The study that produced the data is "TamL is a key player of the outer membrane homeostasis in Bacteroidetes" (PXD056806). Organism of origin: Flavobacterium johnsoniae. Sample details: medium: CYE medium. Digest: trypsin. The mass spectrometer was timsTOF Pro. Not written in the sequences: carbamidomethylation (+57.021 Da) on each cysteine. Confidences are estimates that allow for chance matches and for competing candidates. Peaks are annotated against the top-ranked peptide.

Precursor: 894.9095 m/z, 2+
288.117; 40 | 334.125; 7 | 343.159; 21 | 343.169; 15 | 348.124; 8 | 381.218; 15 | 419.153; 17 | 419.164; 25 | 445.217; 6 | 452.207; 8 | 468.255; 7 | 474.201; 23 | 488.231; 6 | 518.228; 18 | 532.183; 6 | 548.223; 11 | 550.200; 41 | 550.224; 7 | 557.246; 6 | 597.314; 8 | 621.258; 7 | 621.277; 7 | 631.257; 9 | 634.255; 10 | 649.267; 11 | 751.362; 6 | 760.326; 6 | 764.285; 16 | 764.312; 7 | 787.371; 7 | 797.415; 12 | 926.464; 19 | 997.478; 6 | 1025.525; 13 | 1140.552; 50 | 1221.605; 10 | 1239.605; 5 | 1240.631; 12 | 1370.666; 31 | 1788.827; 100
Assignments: y10 (1140.552) | b5 (550.200) | b3 (288.117) | y12 (1370.666) | b4 (419.164) | y8 (926.464) | b7 (764.285) | y3 (381.218) | y9 (1025.525) | y7 (797.415) | b6 (649.267) | y11-18 (1221.605) | b6-18 (631.257) | a6 (621.277) | y4 (468.255) | int. AMM (334.125) | b14-18^2 (764.312) | y13^2 (751.362) | b5-18 (532.183) | y11 (1239.605)
Peptide candidates: {"TDAMMVDVESLESHPK": "almost certain, 99%"}
Share of listed intensity explained: 53%
Bonds covered: 9 of 15
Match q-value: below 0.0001
Taxon: Flavobacterium johnsoniae
Precursor neutral mass: 1787.804 Da